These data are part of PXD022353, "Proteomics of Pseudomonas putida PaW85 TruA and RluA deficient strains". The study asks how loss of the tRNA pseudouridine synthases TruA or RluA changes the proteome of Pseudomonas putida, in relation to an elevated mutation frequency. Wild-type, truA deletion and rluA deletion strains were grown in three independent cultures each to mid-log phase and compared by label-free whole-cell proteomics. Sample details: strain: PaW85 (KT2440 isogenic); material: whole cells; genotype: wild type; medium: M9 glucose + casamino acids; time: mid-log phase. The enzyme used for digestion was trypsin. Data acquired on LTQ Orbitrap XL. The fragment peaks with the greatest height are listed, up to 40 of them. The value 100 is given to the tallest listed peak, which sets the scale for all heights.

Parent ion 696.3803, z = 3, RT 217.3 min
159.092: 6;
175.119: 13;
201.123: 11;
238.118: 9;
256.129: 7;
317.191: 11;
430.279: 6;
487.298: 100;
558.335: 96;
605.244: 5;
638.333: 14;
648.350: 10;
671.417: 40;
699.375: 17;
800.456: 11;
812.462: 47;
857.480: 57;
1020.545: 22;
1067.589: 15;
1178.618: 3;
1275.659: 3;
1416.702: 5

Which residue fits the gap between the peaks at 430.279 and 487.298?
The observed gap, 57.019, agrees with the residue mass of glycine (G), 57.021.

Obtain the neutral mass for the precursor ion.
With 1.00728 as the proton mass, (m/z − 1.00728) × 3 = 2086.119 Da.

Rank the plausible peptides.
AKLEAWIPSAYGELAGLAAR [high]

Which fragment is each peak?
487.298 = y5, 558.335 = y6, 857.480 = y9, 812.462 = b7, 671.417 = y7, 1020.545 = y10, 699.375 = b6, 1067.589 = b10, 638.333 = y13^2, 175.119 = y1, 317.191 = y3, 800.456 = y8, 238.118 = PSA-H2O internal, 256.129 = PSA internal, 159.092 = immonium W, 430.279 = y4, 1416.702 = b13, 1275.659 = y13, 1178.618 = y12

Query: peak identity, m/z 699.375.
m/z 699.375 corresponds to b6, i.e. the first 6 residues (AKLEAW), charge 1+.

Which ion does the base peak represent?
m/z 487.298 represents y5, namely the last 5 residues (GLAAR), charge 1+.

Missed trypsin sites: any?
Yes: after K2 (1 in all).

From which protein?
Siroheme synthase (cysG, Q88FT3), residues 141 to 160.